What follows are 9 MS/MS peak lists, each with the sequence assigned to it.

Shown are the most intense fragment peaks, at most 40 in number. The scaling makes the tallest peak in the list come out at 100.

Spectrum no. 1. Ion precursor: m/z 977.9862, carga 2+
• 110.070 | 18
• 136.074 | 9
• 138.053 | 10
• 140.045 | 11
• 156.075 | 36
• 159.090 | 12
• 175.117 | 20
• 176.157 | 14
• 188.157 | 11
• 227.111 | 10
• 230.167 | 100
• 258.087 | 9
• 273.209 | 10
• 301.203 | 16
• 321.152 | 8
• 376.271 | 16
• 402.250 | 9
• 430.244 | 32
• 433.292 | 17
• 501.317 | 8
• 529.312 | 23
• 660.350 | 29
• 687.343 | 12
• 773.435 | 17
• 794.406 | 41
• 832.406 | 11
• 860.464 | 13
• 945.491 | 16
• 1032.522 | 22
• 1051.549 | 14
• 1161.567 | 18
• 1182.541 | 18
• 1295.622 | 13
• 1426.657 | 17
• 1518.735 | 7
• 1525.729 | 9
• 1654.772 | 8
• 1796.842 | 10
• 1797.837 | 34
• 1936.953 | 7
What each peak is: y1+ = 175.12, y7+ = 794.41, y10+ = 1182.54, y11+ = 1295.62, y12+ = 1426.66, y13+ = 1525.73, y14+ = 1654.77, b1+ = 301.20, b2+ = 430.24, b3+ = 529.31, b4+ = 660.35, b5+ = 773.44, b6+ = 860.46, b8+ = 1161.57, b12+ = 1518.74, y2-NH3+ = 321.15, a1+ = 273.21, a2+ = 402.25, a3+ = 501.32, immonium Y = 136.07, immonium W = 159.09, tag ion = 230.17
Rank 1: [TMT6plex]-AEVMLSWDVSNGVYR [fairly confident, 90%]
From protein: Urocanate hydratase (NEMVEDRAFT_v1g239590, A7RNH9); Precursor neutral mass: 1953.958 Da

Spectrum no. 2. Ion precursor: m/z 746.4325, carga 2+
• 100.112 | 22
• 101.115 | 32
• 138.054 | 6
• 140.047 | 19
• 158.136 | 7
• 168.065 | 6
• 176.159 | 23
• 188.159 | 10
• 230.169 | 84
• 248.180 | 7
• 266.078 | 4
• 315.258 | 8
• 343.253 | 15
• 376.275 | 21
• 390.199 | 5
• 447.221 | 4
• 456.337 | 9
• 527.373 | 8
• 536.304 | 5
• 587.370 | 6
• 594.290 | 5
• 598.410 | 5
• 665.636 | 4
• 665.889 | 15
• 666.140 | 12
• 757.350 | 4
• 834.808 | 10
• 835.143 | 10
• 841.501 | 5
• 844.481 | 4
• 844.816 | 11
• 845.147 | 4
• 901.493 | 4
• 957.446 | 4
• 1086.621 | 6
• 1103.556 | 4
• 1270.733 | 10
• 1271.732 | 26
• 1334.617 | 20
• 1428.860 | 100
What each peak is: y1+ = 376.28, b1+ = 343.25, b2+ = 456.34, b3+ = 527.37, b4+ = 598.41, b6+ = 841.50, y3-CH4SO+ = 587.37, y6-CH4SO+ = 901.49, a1+ = 315.26, tag ion = 230.17
Rank 1: [TMT6plex]-LIAAQDQM[Oxidation]K[TMT6plex] [fairly confident, 90%]
From protein: Actin interacting protein 3-like C-terminal domain-containing protein (NEMVEDRAFT_v1g240865, A7RUX7); Precursor neutral mass: 1490.850 Da

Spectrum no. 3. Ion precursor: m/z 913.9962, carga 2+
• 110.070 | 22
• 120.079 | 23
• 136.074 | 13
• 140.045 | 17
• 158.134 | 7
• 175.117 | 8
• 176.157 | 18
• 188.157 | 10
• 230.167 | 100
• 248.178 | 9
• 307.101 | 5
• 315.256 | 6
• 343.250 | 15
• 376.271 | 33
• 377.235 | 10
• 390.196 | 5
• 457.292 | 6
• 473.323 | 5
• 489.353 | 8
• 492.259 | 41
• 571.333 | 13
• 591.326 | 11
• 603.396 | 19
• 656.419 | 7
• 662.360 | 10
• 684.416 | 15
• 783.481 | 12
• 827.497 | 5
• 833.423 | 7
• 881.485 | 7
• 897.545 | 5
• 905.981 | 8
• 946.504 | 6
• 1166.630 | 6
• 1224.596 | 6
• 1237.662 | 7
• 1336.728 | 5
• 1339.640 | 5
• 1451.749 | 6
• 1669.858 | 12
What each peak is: y1+ = 376.27, y2+ = 489.35, y3+ = 603.40, y5+ = 881.49, b1+ = 377.24, b2+ = 492.26, b3+ = 591.33, b4+ = 662.36, b6+ = 833.42, b7+ = 946.50, b9+ = 1224.60, immonium F = 120.08, immonium Y = 136.07, tag ion = 230.17
Rank 1: [TMT6plex]-FDVAGNLYDNLK[TMT6plex] [fairly confident, 90%]
From protein: Mab-21-like nucleotidyltransferase domain-containing protein (NEMVEDRAFT_v1g242336, A7S297); Precursor neutral mass: 1825.978 Da

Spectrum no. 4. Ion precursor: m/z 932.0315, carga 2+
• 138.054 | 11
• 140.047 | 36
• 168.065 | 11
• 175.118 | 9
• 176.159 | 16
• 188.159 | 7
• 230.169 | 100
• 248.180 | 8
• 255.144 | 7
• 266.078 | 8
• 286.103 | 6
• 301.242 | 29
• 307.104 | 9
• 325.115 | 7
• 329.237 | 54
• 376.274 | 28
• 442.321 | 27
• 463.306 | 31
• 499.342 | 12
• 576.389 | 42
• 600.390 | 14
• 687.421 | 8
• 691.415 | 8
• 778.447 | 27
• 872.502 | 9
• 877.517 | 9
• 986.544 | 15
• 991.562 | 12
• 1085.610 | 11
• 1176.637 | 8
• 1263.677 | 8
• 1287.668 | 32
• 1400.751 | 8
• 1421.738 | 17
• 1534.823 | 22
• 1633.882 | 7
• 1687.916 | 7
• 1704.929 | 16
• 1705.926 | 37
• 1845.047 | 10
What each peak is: y1+ = 376.27, y2+ = 463.31, y3+ = 576.39, y4+ = 691.42, y5+ = 778.45, y6+ = 877.52, y7+ = 991.56, y9+ = 1176.64, y10+ = 1263.68, y12+ = 1421.74, y13+ = 1534.82, b1+ = 329.24, b2+ = 442.32, b3+ = 499.34, b4+ = 600.39, b5+ = 687.42, b7+ = 872.50, b8+ = 986.54, b9+ = 1085.61, b11+ = 1287.67, b12+ = 1400.75, a1+ = 301.24, tag ion = 230.17
Rank 1: [TMT6plex]-VLGTSGQNVSDISK[TMT6plex] [confident, 99%]
Precursor neutral mass: 1862.048 Da

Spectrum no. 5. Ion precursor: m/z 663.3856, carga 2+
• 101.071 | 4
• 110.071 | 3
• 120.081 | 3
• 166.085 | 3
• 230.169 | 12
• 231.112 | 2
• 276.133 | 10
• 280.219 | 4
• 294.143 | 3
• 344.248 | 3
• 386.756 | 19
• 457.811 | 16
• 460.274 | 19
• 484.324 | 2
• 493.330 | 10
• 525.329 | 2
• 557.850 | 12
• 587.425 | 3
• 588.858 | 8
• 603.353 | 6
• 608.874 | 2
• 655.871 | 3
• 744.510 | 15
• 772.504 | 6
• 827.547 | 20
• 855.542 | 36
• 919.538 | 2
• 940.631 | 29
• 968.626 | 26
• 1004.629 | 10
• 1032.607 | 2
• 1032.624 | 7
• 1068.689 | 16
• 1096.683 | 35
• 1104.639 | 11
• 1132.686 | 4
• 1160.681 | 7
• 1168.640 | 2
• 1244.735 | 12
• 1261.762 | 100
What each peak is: y1+ = 166.09, y2+ = 294.14, b1+ = 587.43, b3+ = 772.50, b4+ = 919.54, b4++ = 460.27, b5+ = 1032.62, b6+ = 1160.68, y2-H2O+ = 276.13, b4-CH4SO+ = 855.54, b5-CH4SO+ = 968.63, b6-CH4SO+ = 1096.68, a3+ = 744.51, a5+ = 1004.63, a6+ = 1132.69, immonium Q = 101.07, immonium F = 120.08, tag ion = 230.17
Rank 1: [TMT6plex]-K[TMT6plex]GQM[Oxidation]IQF [fairly confident, 90%]
Precursor neutral mass: 1324.757 Da

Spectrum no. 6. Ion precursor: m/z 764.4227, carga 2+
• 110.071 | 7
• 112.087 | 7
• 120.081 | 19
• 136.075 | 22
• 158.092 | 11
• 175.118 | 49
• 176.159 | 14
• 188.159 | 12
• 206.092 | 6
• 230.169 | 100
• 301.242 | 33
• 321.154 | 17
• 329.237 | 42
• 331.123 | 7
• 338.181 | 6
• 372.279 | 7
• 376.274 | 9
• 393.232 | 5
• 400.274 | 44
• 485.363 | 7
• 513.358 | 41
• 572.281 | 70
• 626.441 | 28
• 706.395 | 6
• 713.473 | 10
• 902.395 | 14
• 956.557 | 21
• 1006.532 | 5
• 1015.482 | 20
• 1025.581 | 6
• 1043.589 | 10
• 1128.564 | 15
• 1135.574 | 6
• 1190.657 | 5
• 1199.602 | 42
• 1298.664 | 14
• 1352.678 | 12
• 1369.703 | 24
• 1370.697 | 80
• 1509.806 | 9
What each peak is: y1+ = 175.12, y2+ = 338.18, y4+ = 572.28, y7+ = 902.40, y8+ = 1015.48, y9+ = 1128.56, y10+ = 1199.60, b1+ = 329.24, b2+ = 400.27, b3+ = 513.36, b4+ = 626.44, b5+ = 713.47, b7+ = 956.56, b8+ = 1043.59, b9+ = 1190.66, y1-NH3+ = 158.09, y2-NH3+ = 321.15, b8-H2O+ = 1025.58, a1+ = 301.24, a2+ = 372.28, a3+ = 485.36, internal SQD = 331.12, immonium R-NH3 = 112.09, immonium F = 120.08, immonium Y = 136.08, tag ion = 230.17
Rank 1: [TMT6plex]-VAIISQDSFYR [confident, 99%]
From protein: uridine/cytidine kinase (NEMVEDRAFT_v1g149979, A7T8B4); Precursor neutral mass: 1526.831 Da

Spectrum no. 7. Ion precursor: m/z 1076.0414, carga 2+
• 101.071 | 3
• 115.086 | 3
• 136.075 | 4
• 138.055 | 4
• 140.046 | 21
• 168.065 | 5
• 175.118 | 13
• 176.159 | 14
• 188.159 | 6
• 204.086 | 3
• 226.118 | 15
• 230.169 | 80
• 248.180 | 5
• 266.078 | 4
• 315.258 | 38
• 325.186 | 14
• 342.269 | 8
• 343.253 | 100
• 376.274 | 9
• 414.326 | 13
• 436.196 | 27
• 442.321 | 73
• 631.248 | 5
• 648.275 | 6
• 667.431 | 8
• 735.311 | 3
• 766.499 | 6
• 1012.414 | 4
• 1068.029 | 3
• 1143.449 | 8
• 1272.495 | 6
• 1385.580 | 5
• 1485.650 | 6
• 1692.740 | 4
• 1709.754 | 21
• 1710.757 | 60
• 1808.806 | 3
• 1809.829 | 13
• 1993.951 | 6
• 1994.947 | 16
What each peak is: y1+ = 175.12, y3+ = 436.20, y5+ = 648.28, y6+ = 735.31, y8+ = 1012.41, y9+ = 1143.45, y10+ = 1272.50, y11+ = 1385.58, y14+ = 1709.75, b1+ = 343.25, b2+ = 442.32, b4+ = 667.43, b5+ = 766.50, y5-NH3+ = 631.25, y14-NH3+ = 1692.74, a1+ = 315.26, a2+ = 414.33, internal PQ = 226.12, internal VPQ = 325.19, immonium Q = 101.07, immonium Y = 136.08, tag ion = 230.17
Rank 1: [TMT6plex]-IVPQVIEMNYSPDC[Carbamidomethyl]TR [confident, 99%]
From protein: Tubulin--tyrosine ligase-like protein 12 SET-like domain-containing protein (NEMVEDRAFT_v1g78861, A7RF17); Precursor neutral mass: 2150.068 Da

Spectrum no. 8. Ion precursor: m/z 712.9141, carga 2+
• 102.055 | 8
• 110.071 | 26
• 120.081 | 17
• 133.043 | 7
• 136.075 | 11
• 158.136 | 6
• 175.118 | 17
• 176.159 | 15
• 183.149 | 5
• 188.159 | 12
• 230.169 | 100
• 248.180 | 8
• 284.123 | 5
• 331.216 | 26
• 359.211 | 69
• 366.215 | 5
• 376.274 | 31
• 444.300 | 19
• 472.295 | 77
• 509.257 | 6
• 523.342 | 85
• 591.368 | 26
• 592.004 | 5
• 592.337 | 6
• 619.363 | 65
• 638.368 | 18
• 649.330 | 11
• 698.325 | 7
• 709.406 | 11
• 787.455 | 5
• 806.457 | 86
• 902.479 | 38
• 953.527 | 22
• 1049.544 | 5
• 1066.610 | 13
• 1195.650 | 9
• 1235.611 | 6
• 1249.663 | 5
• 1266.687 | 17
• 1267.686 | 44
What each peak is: y1+ = 376.27, y2+ = 523.34, y3+ = 638.37, y4+ = 709.41, y5+ = 806.46, y6+ = 953.53, y7+ = 1066.61, b1+ = 359.21, b2+ = 472.30, b3+ = 619.36, b5+ = 787.46, b6+ = 902.48, b7+ = 1049.54, a1+ = 331.22, a2+ = 444.30, a3+ = 591.37, internal PAD = 284.12, immonium E = 102.06, immonium F = 120.08, tag ion = 230.17
Rank 1: [TMT6plex]-ELFPADFK[TMT6plex] [confident, 99%]
From protein: Transcription initiation factor IIB (NEMVEDRAFT_v1g118178, A7SH79); Precursor neutral mass: 1423.814 Da

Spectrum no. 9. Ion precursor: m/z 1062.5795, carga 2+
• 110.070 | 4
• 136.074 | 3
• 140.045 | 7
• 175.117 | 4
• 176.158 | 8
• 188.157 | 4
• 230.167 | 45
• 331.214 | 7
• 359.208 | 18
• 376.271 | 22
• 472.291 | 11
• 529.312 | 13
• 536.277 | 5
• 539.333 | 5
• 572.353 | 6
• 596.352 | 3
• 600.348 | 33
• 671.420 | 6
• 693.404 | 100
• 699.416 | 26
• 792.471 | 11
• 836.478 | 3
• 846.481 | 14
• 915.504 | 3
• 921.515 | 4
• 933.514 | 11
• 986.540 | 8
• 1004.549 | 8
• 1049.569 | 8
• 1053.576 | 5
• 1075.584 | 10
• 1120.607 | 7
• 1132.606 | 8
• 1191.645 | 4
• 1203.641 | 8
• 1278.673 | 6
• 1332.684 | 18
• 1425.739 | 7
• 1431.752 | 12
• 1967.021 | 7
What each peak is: y1+ = 376.27, y2+ = 539.33, y3+ = 596.35, y4+ = 693.40, y5+ = 792.47, y6+ = 921.52, y8+ = 1049.57, y9+ = 1120.61, y10+ = 1191.65, y11+ = 1278.67, y12+ = 1425.74, b1+ = 359.21, b2+ = 472.29, b3+ = 529.31, b4+ = 600.35, b5+ = 699.42, b6+ = 846.48, b7+ = 933.51, b8+ = 1004.55, b9+ = 1075.58, b10+ = 1132.61, b11+ = 1203.64, b12+ = 1332.68, b13+ = 1431.75, b7-H2O+ = 915.50, b8-H2O+ = 986.54, a1+ = 331.21, a4+ = 572.35, a5+ = 671.42, precursor-H2O++ = 1053.58, immonium Y = 136.07, tag ion = 230.17
Rank 1: [TMT6plex]-ELGAVFSAAGAEVPGYK[TMT6plex] [fairly confident, 90%]
From protein: Uncharacterized protein (NEMVEDRAFT_v1g167354, A7S7E1); Precursor neutral mass: 2123.144 Da

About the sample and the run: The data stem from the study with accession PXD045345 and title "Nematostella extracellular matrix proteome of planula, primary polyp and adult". Derived from Nematostella vectensis. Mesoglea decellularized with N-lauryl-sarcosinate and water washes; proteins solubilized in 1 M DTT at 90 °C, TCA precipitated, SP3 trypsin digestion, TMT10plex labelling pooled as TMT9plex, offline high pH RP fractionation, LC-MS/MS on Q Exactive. Enzyme used for proteolysis: trypsin. Instrument: Q Exactive.